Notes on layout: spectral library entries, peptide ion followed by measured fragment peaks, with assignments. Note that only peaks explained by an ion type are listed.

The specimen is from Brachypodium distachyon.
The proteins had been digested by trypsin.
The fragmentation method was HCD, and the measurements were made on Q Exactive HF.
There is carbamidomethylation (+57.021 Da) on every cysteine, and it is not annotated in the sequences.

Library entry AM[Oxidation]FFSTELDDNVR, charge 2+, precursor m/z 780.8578
* mz:120.08 int:369 Imm-F
* mz:155.08 int:155 b2-CH4SO
* mz:175.12 int:248 y1
* mz:219.08 int:999 b2
* mz:267.15 int:134 int. FF-CO
* mz:295.11 int:43 int. M[Oxidation]F
* mz:295.14 int:59 int. FF
* mz:302.15 int:110 b3-CH4SO
* mz:366.15 int:465 b3
* mz:388.23 int:227 y3
* mz:442.18 int:49 int. M[Oxidation]FF
* mz:503.26 int:220 y4
* mz:618.28 int:164 y5
* mz:731.37 int:212 y6
* mz:961.46 int:245 y8
* mz:1030.47 int:53 y9-H2O
* mz:1048.49 int:602 y9
* mz:1195.56 int:303 y10
* mz:1342.63 int:405 y11
ID confidence: almost certain

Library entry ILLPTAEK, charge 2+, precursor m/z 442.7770
* mz:129.10 int:248 y1-H2O
* mz:130.09 int:60 y1-NH3
* mz:145.10 int:142 int. TA-CO
* mz:147.11 int:131 y1
* mz:155.08 int:49 int. TA-H2O
* mz:171.11 int:46 int. PT-CO
* mz:173.09 int:199 int. TA
* mz:181.10 int:51 int. PT-H2O
* mz:183.15 int:62 int. LP-CO
* mz:199.11 int:72 int. PT
* mz:199.18 int:999 a2
* mz:201.09 int:40 int. AE
* mz:211.14 int:55 int. LP
* mz:227.18 int:753 b2
* mz:252.13 int:78 int. PTA-H2O
* mz:258.14 int:51 y2-H2O
* mz:270.14 int:63 int. PTA
* mz:276.16 int:60 y2
* mz:347.19 int:128 y3
* mz:399.19 int:137 int. PTAE
* mz:448.24 int:96 y4
* mz:527.28 int:84 y5-H2O
* mz:545.29 int:708 y5
* mz:640.36 int:71 y6-H2O
* mz:658.38 int:464 y6
* mz:771.46 int:127 y7
ID confidence: almost certain

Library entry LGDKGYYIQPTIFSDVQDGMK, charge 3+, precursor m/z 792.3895
* mz:120.08 int:235 Imm-F
* mz:129.10 int:400 y1-H2O
* mz:130.09 int:78 y1-NH3
* mz:136.08 int:219 Imm-Y
* mz:147.11 int:202 y1
* mz:171.11 int:129 b2
* mz:199.11 int:192 b4-NH3^2+
* mz:261.12 int:999 y2-NH3
* mz:294.18 int:109 int. PTI-H2O
* mz:312.19 int:75 int. PTI
* mz:335.17 int:185 y3
* mz:450.20 int:96 y4
* mz:578.26 int:102 y5
* mz:634.32 int:142 b6
* mz:661.32 int:86 int. PTIFSD
* mz:677.33 int:148 y6
* mz:797.38 int:483 b7
* mz:879.39 int:300 y8
* mz:910.47 int:318 b8
* mz:1026.46 int:531 y9
* mz:1038.53 int:260 b9
* mz:1139.54 int:172 y10
* mz:1240.60 int:114 y11
* mz:1337.64 int:310 y12
ID confidence: almost certain

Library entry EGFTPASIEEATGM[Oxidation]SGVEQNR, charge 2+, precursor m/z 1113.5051
* mz:120.08 int:999 Imm-F
* mz:141.10 int:161 int. PA-CO
* mz:169.10 int:206 int. PA
* mz:175.12 int:938 y1
* mz:187.07 int:245 b2
* mz:238.12 int:316 int. PAS-H2O
* mz:249.12 int:195 int. FT
* mz:256.13 int:336 int. PAS
* mz:289.16 int:186 y2
* mz:334.14 int:547 b3
* mz:417.22 int:449 y3
* mz:435.19 int:294 b4
* mz:498.26 int:284 int. PASIE
* mz:546.26 int:695 y4
* mz:585.26 int:325 b6-H2O
* mz:627.29 int:302 int. PASIEE
* mz:702.35 int:419 y6
* mz:789.39 int:583 y7
* mz:896.40 int:506 y17^2+
* mz:993.45 int:698 y9
* mz:1094.49 int:760 y10
* mz:1101.53 int:218 y11-CH4SO
* mz:1165.53 int:644 y11
* mz:1294.58 int:499 y12
* mz:1359.61 int:441 y13-CH4SO
* mz:1423.61 int:699 y13
* mz:1536.68 int:306 y14
* mz:1791.80 int:435 y17
ID confidence: almost certain